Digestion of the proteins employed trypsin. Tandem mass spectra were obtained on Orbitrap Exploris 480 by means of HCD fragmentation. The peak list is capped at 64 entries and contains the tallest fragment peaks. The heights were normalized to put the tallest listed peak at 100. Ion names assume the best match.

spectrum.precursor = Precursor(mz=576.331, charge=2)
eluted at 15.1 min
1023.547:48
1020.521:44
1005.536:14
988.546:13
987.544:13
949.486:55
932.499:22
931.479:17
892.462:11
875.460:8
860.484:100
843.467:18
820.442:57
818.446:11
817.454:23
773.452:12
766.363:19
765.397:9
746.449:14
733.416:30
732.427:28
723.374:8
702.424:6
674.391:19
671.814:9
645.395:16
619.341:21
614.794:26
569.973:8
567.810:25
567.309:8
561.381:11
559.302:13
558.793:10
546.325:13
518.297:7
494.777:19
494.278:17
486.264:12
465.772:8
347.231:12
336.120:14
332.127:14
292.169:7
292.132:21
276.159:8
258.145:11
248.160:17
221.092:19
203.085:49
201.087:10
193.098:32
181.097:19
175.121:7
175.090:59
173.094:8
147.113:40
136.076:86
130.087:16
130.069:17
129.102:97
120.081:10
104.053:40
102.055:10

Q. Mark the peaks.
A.
mz,ion
129.102,y1-18
130.087,y1-17
136.076,immonium Y
147.113,y1
258.145,SGL internal
292.169,b2
518.297,y5
567.810,precursor-17^2+
619.341,y6
732.427,y7
843.467,y8-17
860.484,y8
892.462,b8
1005.536,b9
1023.547,y9

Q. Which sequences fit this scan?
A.
1) KYQLTNSGLK | 90%
Looks chimeric with: MAESGDTLVTK, charge 2, m/z 576.28; its peaks: b2 203.085, y2 248.160, b3 332.127, y3 347.231, y8 820.442, y9 949.486, y10 1020.521